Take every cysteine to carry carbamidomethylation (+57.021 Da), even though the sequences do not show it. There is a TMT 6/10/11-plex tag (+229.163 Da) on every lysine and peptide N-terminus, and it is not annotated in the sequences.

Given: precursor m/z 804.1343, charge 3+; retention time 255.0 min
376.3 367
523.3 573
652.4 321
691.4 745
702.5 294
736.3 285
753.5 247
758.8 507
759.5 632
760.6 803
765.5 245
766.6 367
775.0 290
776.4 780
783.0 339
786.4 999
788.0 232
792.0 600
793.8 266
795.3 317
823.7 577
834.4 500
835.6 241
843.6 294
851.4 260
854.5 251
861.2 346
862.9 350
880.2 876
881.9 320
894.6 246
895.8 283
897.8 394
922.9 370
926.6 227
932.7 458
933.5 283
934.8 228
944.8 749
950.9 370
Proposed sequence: TATFAISILQQLEIEFK (probable, 90%)
Modifications: only the fixed ones
Molecular formula: C107[13C]8H186N22[15N]2O31
Matched intensity: 31%
Backbone bonds with an ion: 7 of 16
Species: Rattus norvegicus
Neutral mass: 2409.381 Da
Residues the ladder does not order: T1-I6, S7-Q11
Fragment ions: y1+ 376.3 | y2+ 523.3 | y3+ 652.4 | y4+ 765.5 | y5+ 894.6 | b6+ 834.4 | b11++ 702.5 | b12++ 758.8 | b13++ 823.7 | b14++ 880.2 | b15++ 944.8

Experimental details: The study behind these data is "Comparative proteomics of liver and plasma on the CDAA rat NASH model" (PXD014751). The sample analysed here came from Rattus norvegicus. Experimental condition: strain: Han Wistar (RjHan:WI); time: 12 weeks on diet; diet: CDAA and CSAA animals mixed in one TMT plex. Peptides were produced with trypsin as the protease. Fragmentation was carried out by CID, with Orbitrap Fusion Lumos as the instrument. Low-resolution MS/MS; allow 0.5 m/z on fragment masses.